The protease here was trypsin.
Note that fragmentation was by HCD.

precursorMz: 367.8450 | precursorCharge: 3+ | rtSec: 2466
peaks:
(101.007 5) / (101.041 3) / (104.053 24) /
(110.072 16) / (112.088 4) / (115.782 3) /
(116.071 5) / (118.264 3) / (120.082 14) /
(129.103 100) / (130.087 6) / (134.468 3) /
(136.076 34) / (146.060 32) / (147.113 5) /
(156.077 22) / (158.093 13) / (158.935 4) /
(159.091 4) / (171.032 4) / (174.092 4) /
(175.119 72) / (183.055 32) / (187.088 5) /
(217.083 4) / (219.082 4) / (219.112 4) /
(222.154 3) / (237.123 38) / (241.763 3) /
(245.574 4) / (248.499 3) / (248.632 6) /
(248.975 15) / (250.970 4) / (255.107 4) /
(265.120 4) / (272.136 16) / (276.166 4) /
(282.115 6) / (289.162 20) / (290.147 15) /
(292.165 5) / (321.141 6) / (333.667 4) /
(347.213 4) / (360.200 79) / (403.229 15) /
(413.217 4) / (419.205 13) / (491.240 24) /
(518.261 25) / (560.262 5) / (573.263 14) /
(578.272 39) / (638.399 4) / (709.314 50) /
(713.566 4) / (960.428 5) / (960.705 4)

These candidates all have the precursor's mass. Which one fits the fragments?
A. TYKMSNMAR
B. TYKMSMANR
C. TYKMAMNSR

Selected: B, TYKMSMANR.

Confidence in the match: secure
Fragment assignments: 360.20: y3, 175.12: y1, 709.31: y6, 578.27: y5, 237.12: a2, 136.08: imm Y, 104.05: imm M, 491.24: y4, 289.16: y2, 272.14: y2-NH3, 419.21: y7²⁺, 158.09: y1-NH3, 292.17: int YK, 560.26: y5-H2O, 265.12: b2, 112.09: imm R-NH3, 219.08: int MS